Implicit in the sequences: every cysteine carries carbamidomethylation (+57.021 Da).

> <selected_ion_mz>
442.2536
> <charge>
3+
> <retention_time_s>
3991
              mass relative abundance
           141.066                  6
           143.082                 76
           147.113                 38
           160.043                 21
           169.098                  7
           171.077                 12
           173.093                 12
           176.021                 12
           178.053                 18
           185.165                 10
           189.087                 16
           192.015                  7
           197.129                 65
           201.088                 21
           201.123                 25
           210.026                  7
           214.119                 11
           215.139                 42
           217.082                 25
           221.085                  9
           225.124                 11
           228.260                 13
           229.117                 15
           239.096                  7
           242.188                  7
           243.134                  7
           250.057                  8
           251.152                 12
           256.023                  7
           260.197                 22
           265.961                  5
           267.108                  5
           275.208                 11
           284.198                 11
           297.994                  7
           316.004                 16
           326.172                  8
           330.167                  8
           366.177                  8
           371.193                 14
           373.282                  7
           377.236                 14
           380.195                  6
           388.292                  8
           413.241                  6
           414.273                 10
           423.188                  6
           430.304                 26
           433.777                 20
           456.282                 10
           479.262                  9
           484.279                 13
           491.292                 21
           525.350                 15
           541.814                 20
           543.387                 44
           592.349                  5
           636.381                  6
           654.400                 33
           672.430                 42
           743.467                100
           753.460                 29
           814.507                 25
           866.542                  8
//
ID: ELTDLVEHLKK
Confidence: firm
PTMs: none
Molecular formula: C59H101N15O19
Monoisotopic mass: 1323.7398 Da
Error: -0.6 ppm
Explained intensity: 29%
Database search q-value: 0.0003
Neutral mass: 1323.739 Da
Order not shown by the fragments: E1-L2
Fragment ions: 215.14 -> a2+; 147.11 -> y1+; 654.40 -> y5+; 753.46 -> y6+; 491.29 -> y8++; 433.78 -> y7++; 541.81 -> y9++; 525.35 -> y4+; 377.24 -> y6++; 225.12 -> b2-H2O+; 275.21 -> y2+; 479.26 -> int(LVEH); 866.54 -> y7+; 366.18 -> int(VEH); 330.17 -> int(LTD); 388.29 -> y3+; 326.17 -> b3-H2O+; 243.13 -> b2+; 380.20 -> int(EHL); 636.38 -> y5-H2O+

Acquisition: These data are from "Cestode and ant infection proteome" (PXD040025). Organism(s): Temnothorax nylanderi. Digest: trypsin. The instrument in this experiment was Q Exactive HF; ions were fragmented by HCD.